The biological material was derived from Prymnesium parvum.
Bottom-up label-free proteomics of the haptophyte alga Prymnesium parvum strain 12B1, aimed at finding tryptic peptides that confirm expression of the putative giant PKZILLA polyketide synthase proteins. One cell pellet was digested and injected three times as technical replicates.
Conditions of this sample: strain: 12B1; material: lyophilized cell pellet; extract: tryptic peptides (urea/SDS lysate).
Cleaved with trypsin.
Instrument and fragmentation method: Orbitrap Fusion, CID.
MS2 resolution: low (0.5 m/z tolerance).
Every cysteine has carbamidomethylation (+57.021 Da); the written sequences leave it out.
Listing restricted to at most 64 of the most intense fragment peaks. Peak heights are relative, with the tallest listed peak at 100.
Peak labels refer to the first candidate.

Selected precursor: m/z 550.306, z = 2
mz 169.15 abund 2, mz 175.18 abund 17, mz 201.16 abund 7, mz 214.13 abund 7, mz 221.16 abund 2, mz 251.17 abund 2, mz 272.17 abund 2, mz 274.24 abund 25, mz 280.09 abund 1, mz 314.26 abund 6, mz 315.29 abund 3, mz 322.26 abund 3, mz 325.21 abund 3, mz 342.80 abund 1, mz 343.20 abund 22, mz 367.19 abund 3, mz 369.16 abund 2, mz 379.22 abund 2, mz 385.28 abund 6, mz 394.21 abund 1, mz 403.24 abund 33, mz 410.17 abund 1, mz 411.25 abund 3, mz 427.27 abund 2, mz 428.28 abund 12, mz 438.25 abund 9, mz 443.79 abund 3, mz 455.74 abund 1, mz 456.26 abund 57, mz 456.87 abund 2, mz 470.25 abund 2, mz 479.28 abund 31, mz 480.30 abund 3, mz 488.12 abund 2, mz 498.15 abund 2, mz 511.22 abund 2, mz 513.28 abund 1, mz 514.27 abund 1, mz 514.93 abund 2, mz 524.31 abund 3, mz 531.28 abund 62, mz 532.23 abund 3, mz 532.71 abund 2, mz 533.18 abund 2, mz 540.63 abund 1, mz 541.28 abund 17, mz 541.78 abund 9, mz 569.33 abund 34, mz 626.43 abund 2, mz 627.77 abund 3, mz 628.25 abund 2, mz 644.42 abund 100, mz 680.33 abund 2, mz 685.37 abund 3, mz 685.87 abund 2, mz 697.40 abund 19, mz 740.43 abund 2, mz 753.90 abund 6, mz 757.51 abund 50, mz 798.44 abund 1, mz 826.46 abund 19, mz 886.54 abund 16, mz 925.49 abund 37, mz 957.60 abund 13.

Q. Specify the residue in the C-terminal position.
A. The residue is arginine (R).

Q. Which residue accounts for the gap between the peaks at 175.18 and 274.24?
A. It works out to 99.06, which fits valine (V) (residue mass 99.07).

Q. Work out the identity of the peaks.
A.
- y1+, 175.18
- y2+, 274.24
- y3+, 403.24
- y4+, 531.28
- y5+, 644.42
- y6+, 757.51
- y7+, 886.54
- y7++, 443.79
- y8+, 957.60
- y8++, 479.28
- b3+, 214.13
- b4+, 343.20
- b5+, 456.26
- b6+, 569.33
- b7+, 697.40
- b8+, 826.46
- b9+, 925.49
- y3-H2O+, 385.28
- y5-H2O+, 626.43
- b4-H2O+, 325.21
- b5-H2O+, 438.25
- a5+, 428.28
- p-H2O++, 541.28
- y4+ isotope, 532.23

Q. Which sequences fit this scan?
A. AAAEIIQEVR (very high)

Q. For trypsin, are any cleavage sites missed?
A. The peptide contains none.

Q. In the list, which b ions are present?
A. b3, b4, b5, b6, b7, b8 and b9.